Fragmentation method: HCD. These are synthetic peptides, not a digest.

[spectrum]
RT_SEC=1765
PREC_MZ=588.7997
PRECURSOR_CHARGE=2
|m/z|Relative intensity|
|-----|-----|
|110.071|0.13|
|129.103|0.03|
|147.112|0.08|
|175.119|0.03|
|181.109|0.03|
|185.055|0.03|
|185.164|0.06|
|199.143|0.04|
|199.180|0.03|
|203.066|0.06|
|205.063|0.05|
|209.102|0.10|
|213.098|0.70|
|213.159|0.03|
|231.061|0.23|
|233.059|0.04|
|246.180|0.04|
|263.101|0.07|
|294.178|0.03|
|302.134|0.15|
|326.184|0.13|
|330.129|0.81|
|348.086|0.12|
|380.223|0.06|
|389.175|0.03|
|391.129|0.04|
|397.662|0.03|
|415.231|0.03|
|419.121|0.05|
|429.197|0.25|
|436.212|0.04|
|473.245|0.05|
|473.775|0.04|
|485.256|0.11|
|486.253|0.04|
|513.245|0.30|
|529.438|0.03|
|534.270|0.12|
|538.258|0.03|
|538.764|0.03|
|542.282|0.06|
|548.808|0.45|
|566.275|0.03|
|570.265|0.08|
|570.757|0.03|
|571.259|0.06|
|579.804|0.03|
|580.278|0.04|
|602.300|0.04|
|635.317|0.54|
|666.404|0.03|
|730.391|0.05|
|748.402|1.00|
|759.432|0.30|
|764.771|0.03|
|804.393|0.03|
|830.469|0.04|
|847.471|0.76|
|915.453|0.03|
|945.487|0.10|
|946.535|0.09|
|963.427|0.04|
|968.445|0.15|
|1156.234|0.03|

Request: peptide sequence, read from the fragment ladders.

Precursor (2+) at m/z 588.7997: neutral mass 1175.585 Da.

y fragments, read from the C-terminus, starting with one water and one proton (19.018):
y1 147.112: +128.094 = K
y2 246.180: +99.068 = V
y4 534.270: +288.090 = a gap that fits C(+57.02) + Q (order open)
y5 635.317: +101.047 = T
y6 748.402: +113.085 = L/I
y7 847.471: +99.069 = V
y8 946.535: +99.064 = V
Remainder from the last y ion to MH+: 230.06 = a mass that would fit D + D

b series (read from the N-terminus; start 1.007, a proton):
b2 231.061: +230.054 = a mass that would fit D + D
b3 330.129: +99.068 = V
b4 429.197: +99.068 = V
b5 542.282: +113.085 = L/I

These steps get as far as [230.054]VVLT[288.090]VK, leaving the gaps open. I and L are not distinguished.

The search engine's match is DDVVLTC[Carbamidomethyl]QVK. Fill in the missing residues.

230.054 Da is DD, whose residues add up to 230.054.
288.090 Da is C[Carbamidomethyl]Q, whose residues add up to 288.089.
Its calculated mass is 1175.586 Da, and the precursor gives 1175.585.

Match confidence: 99%
Assigned peaks:
129.10	y1-H2O
147.11	y1
185.16	VL-CO internal
199.14	VV internal
203.07	a2
213.16	VL internal
231.06	b2
246.18	y2
302.13	a3
330.13	b3
415.23	y7-H2O++
429.20	b4
473.78	y8++
534.27	y4
542.28	b5
635.32	y5
730.39	y6-H2O
748.40	y6
847.47	y7
946.54	y8